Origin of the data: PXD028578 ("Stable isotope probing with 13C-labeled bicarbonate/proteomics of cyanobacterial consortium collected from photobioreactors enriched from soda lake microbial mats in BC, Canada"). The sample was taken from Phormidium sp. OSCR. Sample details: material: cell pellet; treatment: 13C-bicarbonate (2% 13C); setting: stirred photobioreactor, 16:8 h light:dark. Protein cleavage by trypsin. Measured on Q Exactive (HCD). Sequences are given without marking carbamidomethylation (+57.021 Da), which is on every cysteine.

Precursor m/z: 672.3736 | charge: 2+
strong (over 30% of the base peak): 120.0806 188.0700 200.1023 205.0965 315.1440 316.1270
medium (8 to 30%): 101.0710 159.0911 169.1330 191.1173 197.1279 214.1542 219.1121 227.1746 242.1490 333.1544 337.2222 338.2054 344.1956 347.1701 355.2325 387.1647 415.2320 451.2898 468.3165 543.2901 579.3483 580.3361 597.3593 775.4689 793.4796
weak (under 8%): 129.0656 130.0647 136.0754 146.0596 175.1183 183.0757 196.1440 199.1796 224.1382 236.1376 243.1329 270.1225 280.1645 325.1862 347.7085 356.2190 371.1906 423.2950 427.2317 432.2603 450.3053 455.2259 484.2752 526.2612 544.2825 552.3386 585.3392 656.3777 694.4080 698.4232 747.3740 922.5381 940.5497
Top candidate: QILIEPVFAQW (0.99)
Modified residues: none | Bonds covered: 9 of 10 | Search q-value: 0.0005 | Precursor neutral mass: 1342.733 Da | Residues whose order the peaks leave open: Q1-I2
Peaks accounted for:
101.0710  a1
120.0806  imm. F
159.0911  imm. W
169.1330  internal PV-28
191.1173  internal FA-28
197.1279  internal PV
199.1796  internal IL-28
200.1023  internal AQ
205.0965  y1
214.1542  a2
219.1121  internal FA
224.1382  b2-18
227.1746  internal IL
242.1490  b2
243.1329  internal IE
315.1440  y2-18
316.1270  y2-17
333.1544  y2
337.2222  b3-18
338.2054  b3-17
344.1956  internal PVF
347.1701  internal FAQ
355.2325  b3
356.2190  internal LIE
387.1647  y3-17
415.2320  internal PVFA
450.3053  b4-18
451.2898  b4-17
468.3165  b4
543.2901  internal PVFAQ
579.3483  b5-18
580.3361  b5-17
597.3593  b5
694.4080  b6
747.3740  y6
775.4689  b7-18
793.4796  b7
922.5381  b8-18
940.5497  b8